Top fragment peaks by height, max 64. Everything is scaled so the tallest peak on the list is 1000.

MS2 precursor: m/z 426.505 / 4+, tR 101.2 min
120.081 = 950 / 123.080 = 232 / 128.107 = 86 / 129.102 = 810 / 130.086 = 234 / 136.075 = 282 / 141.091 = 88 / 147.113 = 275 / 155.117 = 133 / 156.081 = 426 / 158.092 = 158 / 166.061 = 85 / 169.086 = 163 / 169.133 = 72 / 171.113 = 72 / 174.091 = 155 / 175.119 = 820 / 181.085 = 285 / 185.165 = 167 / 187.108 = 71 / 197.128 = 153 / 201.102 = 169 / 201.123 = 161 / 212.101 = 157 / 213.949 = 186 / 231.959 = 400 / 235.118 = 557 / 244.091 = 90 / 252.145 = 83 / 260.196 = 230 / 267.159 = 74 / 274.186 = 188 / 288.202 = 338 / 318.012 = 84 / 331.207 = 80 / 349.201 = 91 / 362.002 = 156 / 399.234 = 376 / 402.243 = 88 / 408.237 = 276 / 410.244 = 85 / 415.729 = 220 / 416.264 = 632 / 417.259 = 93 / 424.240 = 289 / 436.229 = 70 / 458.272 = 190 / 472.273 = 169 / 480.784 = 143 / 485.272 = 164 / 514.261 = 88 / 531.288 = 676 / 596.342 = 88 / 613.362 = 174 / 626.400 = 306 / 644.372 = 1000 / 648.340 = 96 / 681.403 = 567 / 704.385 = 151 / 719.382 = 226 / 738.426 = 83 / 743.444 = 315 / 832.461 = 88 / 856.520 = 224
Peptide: KAGKLDPHLVLDQLR
Match confidence: 99%
Runners-up: nothing close
PTMs: none; Chemical formula: C76H131N23O21; Calculated monoisotopic mass: 1701.9890 Da; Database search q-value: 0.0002; Protein match: Myosin-9 (Myh9, Q8VDD5); Residues: 679-693; Taxon: Mus musculus
Peak identities: y1 175.12, y2 288.20, y3 416.26, y4 531.29, y5 644.37, y6 743.44, y7 856.52, b6 613.36, b8^2 424.24, b9^2 480.78, y1-NH3 158.09, y3-NH3 399.23, y4-NH3 514.26, b3-H2O^2 120.08, b6-NH3 596.34, b8-NH3^2 415.73, b9-NH3^2 472.27, int(PH) 235.12, int(DQ) 244.09

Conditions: Organism(s): Mus musculus. Conditions of this sample: material: whole brain lysate immunoprecipitate; treatment: anti-Gαo IP, GDP; dose: 100 µM nucleotide; extract: gel plug in-gel tryptic digest. Enzymatic digestion was performed using trypsin. The fragmentation method was HCD, and the measurements were made on Q Exactive Plus.